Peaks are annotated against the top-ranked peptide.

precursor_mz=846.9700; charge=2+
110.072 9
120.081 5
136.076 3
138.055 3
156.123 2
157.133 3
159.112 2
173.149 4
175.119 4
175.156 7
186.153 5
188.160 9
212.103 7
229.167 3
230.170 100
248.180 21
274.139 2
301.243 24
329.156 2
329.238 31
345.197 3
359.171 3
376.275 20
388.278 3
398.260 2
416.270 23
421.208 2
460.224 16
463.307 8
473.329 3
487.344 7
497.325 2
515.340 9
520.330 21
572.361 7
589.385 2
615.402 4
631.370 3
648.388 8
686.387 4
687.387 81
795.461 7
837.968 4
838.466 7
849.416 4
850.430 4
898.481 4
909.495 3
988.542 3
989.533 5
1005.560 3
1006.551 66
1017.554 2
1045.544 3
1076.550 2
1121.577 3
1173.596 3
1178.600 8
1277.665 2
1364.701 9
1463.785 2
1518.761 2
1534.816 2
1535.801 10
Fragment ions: {"y1 +K[TMT6plex]": 376.275, "y2 +S": 463.307, "y3 +G": 520.330, "y4 +Q": 648.388, "y5 +F": 795.461, "y6 +N": 909.495, "y7 +P": 1006.551, "y8 +D": 1121.577, "y9 +G": 1178.600, "y10 +V": 1277.665, "y11 +S": 1364.701, "b1 +[TMT6plex]-V": 329.238, "b2 +S": 416.270, "b3 +V": 515.340, "b4 +G": 572.361, "b5 +D": 687.387, "b7 +PN": 898.481, "b8 +F": 1045.544, "y7-H2O": 988.542, "y7-NH3": 989.533, "b2-H2O": 398.260, "b3-H2O": 497.325, "a1": 301.243, "a2": 388.278, "a3": 487.344, "a8": 1017.554, "parent-H2O++": 837.968, "internal PN": 212.103, "internal PNF": 359.171, "immonium F": 120.081, "whole tag": 230.170, "parent-H2O++ 13C": 838.466}
Sequence: [TMT6plex]-VSVGDPNFQGSK[TMT6plex]
Confidence: near certain
Mods: a TMT 6/10/11-plex tag on the N-terminus and a TMT 6/10/11-plex tag on K12
Molecular formula: C69[13C]8H123N17[15N]2O23
Calculated mass: 1691.9248 Da
Error: +0.4 ppm
Protein: Complement C2 (C2, Q3SYW2)
Organism: Bos taurus
Observed mass: 1691.925 Da
Order not fixed by the main ion series: none

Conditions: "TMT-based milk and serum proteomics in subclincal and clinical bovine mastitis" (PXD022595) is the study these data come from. The sample under study is from Bos taurus. Recorded for this sample: material: serum. Protein digestion was performed with trypsin. What were the spectra measured on? Q Exactive.